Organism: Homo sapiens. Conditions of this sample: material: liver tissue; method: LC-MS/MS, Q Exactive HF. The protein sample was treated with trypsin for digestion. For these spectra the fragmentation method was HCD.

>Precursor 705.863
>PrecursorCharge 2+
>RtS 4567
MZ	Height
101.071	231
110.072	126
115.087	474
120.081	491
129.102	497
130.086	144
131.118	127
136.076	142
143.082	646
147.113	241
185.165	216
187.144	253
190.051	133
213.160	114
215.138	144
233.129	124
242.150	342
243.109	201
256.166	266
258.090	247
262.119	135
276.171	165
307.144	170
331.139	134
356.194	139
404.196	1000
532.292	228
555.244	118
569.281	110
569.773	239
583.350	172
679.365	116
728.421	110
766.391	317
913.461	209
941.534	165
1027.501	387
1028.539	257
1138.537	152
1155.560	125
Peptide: [Carbamyl]-VLQNFSFKPC[Carbamidomethyl]K (very strong, 99%)
Molecular formula: C64H99N17O17S; Monoisotopic mass: 1409.7126 Da; Matched intensity: 76%; Backbone bonds with an ion: 10 of 10
Fragment ions: 101.07 is imm Q; 115.09 is a1; 120.08 is imm F; 129.10 is y1-H2O; 130.09 is y1-NH3; 143.08 is b1; 147.11 is y1; 242.15 is LQ internal; 243.11 is QN internal; 256.17 is b2; 258.09 is PC[Carbamidomethyl] internal; 262.12 is NF internal; 276.17 is FK internal; 307.14 is y2; 356.19 is LQN internal; 404.20 is y3; 532.29 is y4; 569.28 is y9-H2O 2+; 569.77 is y9-NH3 2+; 679.37 is y5; 766.39 is y6; 913.46 is y7; 1027.50 is y8; 1138.54 is y9-NH3; 1155.56 is y9